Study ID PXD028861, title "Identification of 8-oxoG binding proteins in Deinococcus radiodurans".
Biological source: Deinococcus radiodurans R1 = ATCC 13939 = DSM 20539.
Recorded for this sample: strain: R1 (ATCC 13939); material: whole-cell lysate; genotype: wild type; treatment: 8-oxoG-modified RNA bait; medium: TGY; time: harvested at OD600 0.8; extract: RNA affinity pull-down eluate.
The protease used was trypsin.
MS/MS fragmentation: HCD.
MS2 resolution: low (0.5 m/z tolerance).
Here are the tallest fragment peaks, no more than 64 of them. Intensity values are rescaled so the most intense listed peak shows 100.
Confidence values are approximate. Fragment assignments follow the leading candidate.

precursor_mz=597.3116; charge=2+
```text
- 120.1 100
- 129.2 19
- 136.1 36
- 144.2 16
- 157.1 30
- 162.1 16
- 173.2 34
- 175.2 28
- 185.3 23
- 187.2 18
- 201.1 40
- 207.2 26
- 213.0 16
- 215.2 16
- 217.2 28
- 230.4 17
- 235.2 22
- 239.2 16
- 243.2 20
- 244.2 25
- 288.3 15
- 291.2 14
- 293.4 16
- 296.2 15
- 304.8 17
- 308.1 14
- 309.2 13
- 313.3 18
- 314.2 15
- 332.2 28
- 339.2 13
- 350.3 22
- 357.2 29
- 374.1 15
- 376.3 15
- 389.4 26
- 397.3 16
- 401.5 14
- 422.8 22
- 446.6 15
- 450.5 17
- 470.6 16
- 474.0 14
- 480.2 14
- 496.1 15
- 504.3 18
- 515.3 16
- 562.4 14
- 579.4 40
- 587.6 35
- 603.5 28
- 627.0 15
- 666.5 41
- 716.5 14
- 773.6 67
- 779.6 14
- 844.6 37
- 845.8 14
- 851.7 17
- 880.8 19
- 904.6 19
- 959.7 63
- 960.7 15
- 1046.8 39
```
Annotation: y1 = 175.2, y2 = 288.3, y3 = 389.4, y4 = 504.3, y5 = 603.5, y6 = 716.5, y7 = 773.6, y8 = 844.6, y9 = 959.7, y10 = 1046.8, b2 = 235.2, b3 = 350.3, y1-H2O = 157.1, b2-H2O = 217.2, b3-H2O = 332.2, a2 = 207.2, y8+i = 845.8, y9+i = 960.7
Candidate sequences:
  FSDAGLVDTIR (prob. 0.99)
Mods: none | Chemical formula: C52H84N14O18 | Calculated mass: 1192.6088 Da | Bonds covered: 10 of 10 | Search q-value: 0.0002 | Protein: DNA-directed RNA polymerase subunit beta (rpoB, Q9RVV9) | Residues: 313-323 | Protein's organism: Deinococcus radiodurans | Order not shown by the fragments: none